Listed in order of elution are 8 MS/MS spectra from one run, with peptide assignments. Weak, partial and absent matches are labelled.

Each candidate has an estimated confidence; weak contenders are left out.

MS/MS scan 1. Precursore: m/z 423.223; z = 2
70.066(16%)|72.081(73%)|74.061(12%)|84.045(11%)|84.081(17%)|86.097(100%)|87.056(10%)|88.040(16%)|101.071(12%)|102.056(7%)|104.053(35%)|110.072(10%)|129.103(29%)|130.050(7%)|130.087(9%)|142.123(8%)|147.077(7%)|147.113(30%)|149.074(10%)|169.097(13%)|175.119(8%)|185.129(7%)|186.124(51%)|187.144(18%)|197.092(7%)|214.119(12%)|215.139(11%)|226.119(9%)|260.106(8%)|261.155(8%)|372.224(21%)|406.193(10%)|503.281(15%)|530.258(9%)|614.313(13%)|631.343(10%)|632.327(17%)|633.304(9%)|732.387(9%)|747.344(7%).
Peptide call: NVEELNK (0.75) or another sequence or form (0.25)
Peak identities: L/I immonium = 86.10, V immonium = 72.08, a2 = 186.12, y1 = 147.11, y1-H2O = 129.10, K-NH3 immonium = 84.08, y5 = 632.33, y4 = 503.28, y5-H2O = 614.31, b2 = 214.12, E-H2O immonium = 84.05, a1 = 87.06, y1-NH3 = 130.09, y2 = 261.16, b2-NH3 = 197.09, E immonium = 102.06

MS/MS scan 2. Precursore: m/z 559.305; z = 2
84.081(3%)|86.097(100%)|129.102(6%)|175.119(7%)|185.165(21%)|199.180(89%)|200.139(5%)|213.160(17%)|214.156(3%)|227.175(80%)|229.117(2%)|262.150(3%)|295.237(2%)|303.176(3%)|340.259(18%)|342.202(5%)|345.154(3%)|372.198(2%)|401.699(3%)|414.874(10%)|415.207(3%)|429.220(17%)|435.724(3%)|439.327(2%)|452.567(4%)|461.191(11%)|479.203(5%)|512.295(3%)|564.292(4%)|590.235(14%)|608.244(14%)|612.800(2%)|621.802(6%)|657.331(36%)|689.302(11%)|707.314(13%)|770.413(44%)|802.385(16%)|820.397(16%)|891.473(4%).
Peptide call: unknown

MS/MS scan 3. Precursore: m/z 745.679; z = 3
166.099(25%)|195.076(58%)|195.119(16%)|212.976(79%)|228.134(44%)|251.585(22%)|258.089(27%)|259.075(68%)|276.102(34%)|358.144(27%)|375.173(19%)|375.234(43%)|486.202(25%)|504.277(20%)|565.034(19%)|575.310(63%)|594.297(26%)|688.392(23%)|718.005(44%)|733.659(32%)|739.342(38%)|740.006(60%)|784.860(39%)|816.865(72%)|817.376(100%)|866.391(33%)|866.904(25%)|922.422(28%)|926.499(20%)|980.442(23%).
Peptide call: unidentified

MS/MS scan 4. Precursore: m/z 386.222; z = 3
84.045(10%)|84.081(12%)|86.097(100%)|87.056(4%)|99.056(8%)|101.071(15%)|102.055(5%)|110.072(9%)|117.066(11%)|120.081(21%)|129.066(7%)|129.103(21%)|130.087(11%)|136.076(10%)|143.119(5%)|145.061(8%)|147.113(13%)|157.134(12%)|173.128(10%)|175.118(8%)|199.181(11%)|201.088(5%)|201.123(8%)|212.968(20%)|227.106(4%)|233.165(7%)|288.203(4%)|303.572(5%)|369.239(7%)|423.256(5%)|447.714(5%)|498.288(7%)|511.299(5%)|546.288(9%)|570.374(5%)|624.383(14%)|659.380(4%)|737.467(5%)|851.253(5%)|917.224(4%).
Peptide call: GSQFILNHLK (0.85) or another sequence or form (0.15)
Peak identities: L/I immonium = 86.10, F immonium = 120.08, y1-H2O = 129.10, Q immonium = 101.07, y5 = 624.38, y1 = 147.11, K-NH3 immonium = 84.08, y1-NH3 = 130.09, a2 = 117.07, Q-NH3 immonium = 84.05, H immonium = 110.07, b2 = 145.06, y6++ = 369.24, y8-NH3++ = 498.29, y4 = 511.30, y6 = 737.47, N immonium = 87.06

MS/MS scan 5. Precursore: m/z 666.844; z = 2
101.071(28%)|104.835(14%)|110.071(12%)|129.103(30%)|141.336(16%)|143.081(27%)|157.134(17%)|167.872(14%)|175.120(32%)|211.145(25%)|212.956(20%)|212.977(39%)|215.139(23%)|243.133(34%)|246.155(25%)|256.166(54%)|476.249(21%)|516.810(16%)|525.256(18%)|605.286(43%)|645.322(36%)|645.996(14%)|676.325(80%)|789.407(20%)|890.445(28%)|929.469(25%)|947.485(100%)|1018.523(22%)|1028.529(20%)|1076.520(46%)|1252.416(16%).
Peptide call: unidentified
A peptide near this m/z would explain some peaks: AALEGTLAETEAR, 2+, precursor 666.34. Ions: b2 = 143.08, y1 = 175.12, y2 = 246.16, b3 = 256.17, y4 = 476.25, y5 = 605.29, y6 = 676.33, y7 = 789.41, y9 = 947.49, y10 = 1076.52

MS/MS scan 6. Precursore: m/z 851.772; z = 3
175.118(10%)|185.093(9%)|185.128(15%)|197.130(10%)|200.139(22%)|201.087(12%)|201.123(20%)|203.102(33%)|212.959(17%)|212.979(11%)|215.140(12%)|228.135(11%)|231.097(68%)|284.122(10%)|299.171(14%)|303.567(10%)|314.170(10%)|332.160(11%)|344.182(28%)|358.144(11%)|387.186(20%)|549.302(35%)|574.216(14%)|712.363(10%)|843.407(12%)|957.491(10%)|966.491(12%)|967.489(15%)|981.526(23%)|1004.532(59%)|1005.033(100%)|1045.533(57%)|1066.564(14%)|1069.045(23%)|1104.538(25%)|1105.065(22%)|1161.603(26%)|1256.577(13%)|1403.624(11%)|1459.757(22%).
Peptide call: no confident match

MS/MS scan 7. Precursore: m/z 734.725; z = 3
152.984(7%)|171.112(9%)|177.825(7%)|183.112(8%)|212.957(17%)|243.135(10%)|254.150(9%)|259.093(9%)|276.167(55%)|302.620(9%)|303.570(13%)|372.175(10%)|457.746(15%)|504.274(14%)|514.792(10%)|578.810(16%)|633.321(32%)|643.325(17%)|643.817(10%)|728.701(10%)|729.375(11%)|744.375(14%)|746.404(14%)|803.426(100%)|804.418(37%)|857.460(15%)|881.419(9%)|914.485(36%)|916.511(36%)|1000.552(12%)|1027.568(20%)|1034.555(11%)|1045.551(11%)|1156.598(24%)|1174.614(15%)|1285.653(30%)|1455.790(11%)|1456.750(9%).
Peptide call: RPFTQNLGLEELGIELDTR picked at isotope +1 (0.90)
Peak identities: y7 = 803.43, y2 = 276.17, y8 = 916.51, b8 = 914.49, y5 = 633.32, b11 = 1285.65, b9 = 1027.57, b11++ = 643.33, b10++ = 578.81, b8++ = 457.75, b7 = 857.46, b6 = 744.38, y4 = 504.27, y6 = 746.40, y6-NH3 = 729.38, y9 = 1045.55, int. LE = 243.14, int. LEE = 372.18, int. LG = 171.11, int. EE = 259.09

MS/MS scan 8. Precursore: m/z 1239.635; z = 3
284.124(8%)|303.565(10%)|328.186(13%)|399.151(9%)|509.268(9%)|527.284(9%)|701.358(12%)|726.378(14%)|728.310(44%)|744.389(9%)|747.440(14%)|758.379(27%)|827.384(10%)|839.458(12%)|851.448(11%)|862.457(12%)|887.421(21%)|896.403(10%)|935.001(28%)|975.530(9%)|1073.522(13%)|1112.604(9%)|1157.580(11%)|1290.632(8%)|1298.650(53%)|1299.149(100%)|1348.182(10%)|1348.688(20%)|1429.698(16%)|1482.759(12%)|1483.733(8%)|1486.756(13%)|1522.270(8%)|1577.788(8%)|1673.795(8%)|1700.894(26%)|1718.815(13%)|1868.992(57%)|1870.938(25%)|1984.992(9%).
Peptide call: no peptide assigned
A peptide near this m/z would explain some peaks: GSITSVQAIYVPADDLTDPAPATTFAHLDATTVLSR, 3+, precursor 1238.97. Ions: b8 = 744.39, y7 = 747.44, y8 = 862.46, y10 = 1112.60, y16 = 1700.89, y18 = 1868.99

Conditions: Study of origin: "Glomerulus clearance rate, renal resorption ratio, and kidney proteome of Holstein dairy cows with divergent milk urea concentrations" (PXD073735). This one is from Bos taurus. Sample conditions: strain: German Holstein; material: kidney cortex and medulla; medium: total mixed ration, 15% crude protein. The sample was digested using trypsin. Spectrometer: Q Exactive HF.